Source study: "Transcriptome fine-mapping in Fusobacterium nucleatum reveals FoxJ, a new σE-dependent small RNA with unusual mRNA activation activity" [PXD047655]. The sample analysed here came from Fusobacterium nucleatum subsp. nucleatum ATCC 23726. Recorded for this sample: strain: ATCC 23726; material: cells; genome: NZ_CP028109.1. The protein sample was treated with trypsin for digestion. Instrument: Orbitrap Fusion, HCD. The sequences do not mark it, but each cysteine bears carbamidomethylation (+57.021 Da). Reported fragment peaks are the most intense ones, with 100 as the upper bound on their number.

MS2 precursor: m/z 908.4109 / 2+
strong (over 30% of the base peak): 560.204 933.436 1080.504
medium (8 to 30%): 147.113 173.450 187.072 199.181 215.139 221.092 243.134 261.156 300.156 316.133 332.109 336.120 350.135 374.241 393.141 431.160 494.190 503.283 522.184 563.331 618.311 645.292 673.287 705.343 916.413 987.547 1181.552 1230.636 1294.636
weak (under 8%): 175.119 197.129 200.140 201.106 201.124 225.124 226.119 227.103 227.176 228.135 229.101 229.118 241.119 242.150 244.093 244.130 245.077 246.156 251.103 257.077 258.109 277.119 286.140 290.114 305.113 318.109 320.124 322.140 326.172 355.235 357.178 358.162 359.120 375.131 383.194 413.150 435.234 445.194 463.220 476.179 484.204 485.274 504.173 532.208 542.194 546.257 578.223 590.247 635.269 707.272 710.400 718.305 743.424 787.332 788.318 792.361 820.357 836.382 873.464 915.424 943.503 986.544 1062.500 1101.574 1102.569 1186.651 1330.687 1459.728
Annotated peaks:
| m/z | ion |
|---|---|
| 147.113 | y1+ |
| 261.156 | y2+ |
| 374.241 | y3+ |
| 503.283 | y4+ |
| 618.311 | y5+ |
| 705.343 | y6+ |
| 836.382 | y7+ |
| 933.436 | y8+ |
| 1080.504 | y9+ |
| 1181.552 | y10+ |
| 1294.636 | y11+ |
| 336.120 | b3+ |
| 393.141 | b4+ |
| 522.184 | b5+ |
| 635.269 | b6+ |
| 244.130 | y2-NH3+ |
| 485.274 | y4-H2O+ |
| 915.424 | y8-H2O+ |
| 916.413 | y8-NH3+ |
| 1062.500 | y9-H2O+ |
| 318.109 | b3-H2O+ |
| 375.131 | b4-H2O+ |
| 504.173 | b5-H2O+ |
| 718.305 | b7-H2O+ |
| 494.190 | a5+ |
| 300.156 | int. GEL |
| 316.133 | int. PMS |
| 332.109 | int. SDE |
| 350.135 | int. YGE |
| 357.178 | int. EIN |
| 358.162 | int. DEI |
| 431.160 | int. PMSD |
| 445.194 | int. SDEI |
| 463.220 | int. YGEL |
| 560.204 | int. PMSDE |
| 673.287 | int. PMSDEI |
Ranked matches:
#1 GDYGELTFPMSDEINK [near certain]
Molecular formula: C79H118N18O29S; Theoretical neutral mass: 1814.8033 Da; Intensity explained: 55%; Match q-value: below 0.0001; Source protein: DUF4015 domain-containing protein (HMPREF0397_1175, D5RD90); Taxon: Fusobacterium nucleatum; Precursor neutral mass: 1814.807 Da; Residues the ladder does not order: G1-Y3